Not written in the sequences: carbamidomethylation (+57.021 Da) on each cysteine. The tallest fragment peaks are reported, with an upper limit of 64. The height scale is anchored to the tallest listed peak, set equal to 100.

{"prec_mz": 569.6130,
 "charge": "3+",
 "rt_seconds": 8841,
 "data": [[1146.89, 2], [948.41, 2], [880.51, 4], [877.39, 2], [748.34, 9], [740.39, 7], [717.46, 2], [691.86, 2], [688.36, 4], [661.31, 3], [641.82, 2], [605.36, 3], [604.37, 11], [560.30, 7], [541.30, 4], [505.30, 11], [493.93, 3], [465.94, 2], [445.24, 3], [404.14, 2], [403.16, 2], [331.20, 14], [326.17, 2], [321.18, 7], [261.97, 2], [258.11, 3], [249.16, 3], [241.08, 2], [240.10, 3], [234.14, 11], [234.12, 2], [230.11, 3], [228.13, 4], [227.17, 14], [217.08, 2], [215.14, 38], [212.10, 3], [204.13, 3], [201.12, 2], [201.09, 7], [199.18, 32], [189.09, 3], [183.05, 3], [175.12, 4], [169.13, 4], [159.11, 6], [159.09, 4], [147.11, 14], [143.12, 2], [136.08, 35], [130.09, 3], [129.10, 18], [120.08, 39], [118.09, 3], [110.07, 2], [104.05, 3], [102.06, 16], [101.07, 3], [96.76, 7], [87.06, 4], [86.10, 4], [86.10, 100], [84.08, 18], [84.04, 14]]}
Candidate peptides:
1. IIAENFAAESTDNPSK (99%)
Modifications: none
Intensity explained: 61%
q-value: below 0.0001
Protein: Protein HTATIP2 (TRIADDRAFT_55521, B3RV44)
Order not shown by the fragments: A3-N5, T11-D12
Peak assignments:
mz,ion
84.04,imm. E-H2O
84.08,imm. K-NH3
86.10,imm. L/I
87.06,imm. N
102.06,imm. E
120.08,imm. F
129.10,y1-H2O
130.09,y1-NH3
147.11,y1
189.09,internal-ST
199.18,a2
201.09,internal-AE
212.10,internal-NP
217.08,internal-ES
227.17,b2
234.14,y2
331.20,y3
445.24,y4
541.30,b5
661.31,y6
688.36,b6
748.34,y7
877.39,y8

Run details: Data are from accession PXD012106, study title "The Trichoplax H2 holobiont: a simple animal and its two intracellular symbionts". The biological material was derived from Trichoplax sp. H2. Sample details: material: whole animals. The proteins underwent trypsin digestion. Acquisition: HCD on Q Exactive.